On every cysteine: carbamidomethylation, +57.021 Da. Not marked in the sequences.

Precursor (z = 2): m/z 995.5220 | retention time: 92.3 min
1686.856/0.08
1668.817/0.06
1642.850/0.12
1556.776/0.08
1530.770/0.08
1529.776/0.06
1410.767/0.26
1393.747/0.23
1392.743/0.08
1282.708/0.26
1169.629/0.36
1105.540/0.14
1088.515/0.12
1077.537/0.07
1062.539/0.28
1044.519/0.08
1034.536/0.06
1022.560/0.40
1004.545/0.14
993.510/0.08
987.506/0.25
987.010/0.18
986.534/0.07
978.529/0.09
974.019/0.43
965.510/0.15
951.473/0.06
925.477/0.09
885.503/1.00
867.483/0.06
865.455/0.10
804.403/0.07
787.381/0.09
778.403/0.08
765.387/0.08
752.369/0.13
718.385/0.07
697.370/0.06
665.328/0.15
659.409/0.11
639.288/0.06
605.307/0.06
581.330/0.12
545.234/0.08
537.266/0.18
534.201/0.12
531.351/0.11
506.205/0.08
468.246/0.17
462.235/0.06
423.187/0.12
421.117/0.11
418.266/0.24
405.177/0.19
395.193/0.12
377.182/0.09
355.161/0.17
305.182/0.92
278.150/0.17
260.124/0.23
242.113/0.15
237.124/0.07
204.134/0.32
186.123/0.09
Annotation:
mz,ion
204.134,y2 +GK
305.182,y3 +T
418.266,y4 +I
531.351,y5 +L
659.409,y6 +Q
885.503,y8 +PE
1022.560,y9 +H
1169.629,y10 +F
1282.708,y11 +L
1410.767,y12 +Q
260.124,b3 +TGT
423.187,b4 +Y
1105.540,b9
186.123,y2-H2O
1004.545,y9-H2O
1393.747,y12-NH3
697.370,y12-NH3^2
242.113,b3-H2O
405.177,b4-H2O
1088.515,b9-NH3
395.193,a4
987.010,parent-NH3^2
355.161,PEQ internal
468.246,PEQL internal
581.330,PEQLI internal
987.506,parent-NH3^2 M+1
Suggested sequence: TGTYR(cit)QLFHPEQLITGK, highly likely
Mods: citrullination on R5 | Monoisotopic mass: 1989.0320 Da | Precursor error: -1.3 ppm | Intensity explained: 62% | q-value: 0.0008 | Precursor neutral mass: 1989.029 Da | Order taken from the database: T1-T3, P10-E11, G16-K17

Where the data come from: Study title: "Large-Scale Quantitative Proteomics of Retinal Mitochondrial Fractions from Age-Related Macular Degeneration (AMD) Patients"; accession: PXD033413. Taxonomy: Homo sapiens. Experimental condition: material: retinal pigment epithelium, organelle-enriched fraction; clinical group: early AMD (Minnesota Grading System stage 2). The digest was prepared with trypsin. For these measurements the instrument was Orbitrap Fusion Lumos.